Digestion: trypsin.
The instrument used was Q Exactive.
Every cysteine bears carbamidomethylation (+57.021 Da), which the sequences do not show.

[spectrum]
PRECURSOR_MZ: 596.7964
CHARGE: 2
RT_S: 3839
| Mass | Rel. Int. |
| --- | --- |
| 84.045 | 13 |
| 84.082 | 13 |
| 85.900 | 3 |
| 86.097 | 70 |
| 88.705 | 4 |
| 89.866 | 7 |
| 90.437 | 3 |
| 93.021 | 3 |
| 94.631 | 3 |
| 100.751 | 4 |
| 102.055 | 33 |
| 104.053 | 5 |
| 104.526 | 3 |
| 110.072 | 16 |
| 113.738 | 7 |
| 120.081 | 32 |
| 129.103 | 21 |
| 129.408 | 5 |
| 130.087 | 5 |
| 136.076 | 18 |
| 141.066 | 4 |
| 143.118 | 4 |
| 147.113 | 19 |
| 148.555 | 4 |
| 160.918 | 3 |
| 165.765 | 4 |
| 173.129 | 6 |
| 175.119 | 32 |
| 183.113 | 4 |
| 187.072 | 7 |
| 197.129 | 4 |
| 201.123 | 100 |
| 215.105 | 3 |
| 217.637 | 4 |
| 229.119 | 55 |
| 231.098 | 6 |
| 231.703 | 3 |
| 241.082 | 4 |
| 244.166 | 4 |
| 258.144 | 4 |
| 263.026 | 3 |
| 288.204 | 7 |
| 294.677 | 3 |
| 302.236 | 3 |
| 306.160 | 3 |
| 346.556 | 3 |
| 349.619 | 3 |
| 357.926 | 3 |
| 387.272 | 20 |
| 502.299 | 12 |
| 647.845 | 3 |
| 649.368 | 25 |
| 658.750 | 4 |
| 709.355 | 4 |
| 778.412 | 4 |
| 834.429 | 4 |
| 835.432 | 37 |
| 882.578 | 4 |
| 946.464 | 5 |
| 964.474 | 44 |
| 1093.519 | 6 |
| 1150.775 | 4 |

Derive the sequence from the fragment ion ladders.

Neutral precursor mass: 1191.578 Da, from m/z 596.7964 at charge 2+.

Start at 19.018 (water plus a proton) and follow the y series from the C-terminus:
y1 175.119: +156.101 = R
y2 288.204: +113.085 = L/I
y3 387.272: +99.068 = V
y4 502.299: +115.027 = D
y5 649.368: +147.069 = F
y6 778.412: +129.044 = E
y7 835.432: +57.020 = G
y8 964.474: +129.042 = E
y9 1093.519: +129.045 = E
From: last y ion; to: whole peptide (MH+); difference: 99.07 = V

With a calculated mass of 1191.577 Da, VEEGEFDVLR is the matched peptide. The mass differences alone cannot distinguish L from I.

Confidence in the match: very strong, 99%
Annotated peaks: E-H2O immonium 84.045; L/I immonium 86.097; E immonium 102.055; F immonium 120.081; y1 175.119; int EG 187.072; a2 201.123; int DV 215.105; b2 229.119; y2 288.204; y3 387.272; y4 502.299; y5 649.368; y6 778.412; y7 835.432; y8-H2O 946.464; y8 964.474; y9 1093.519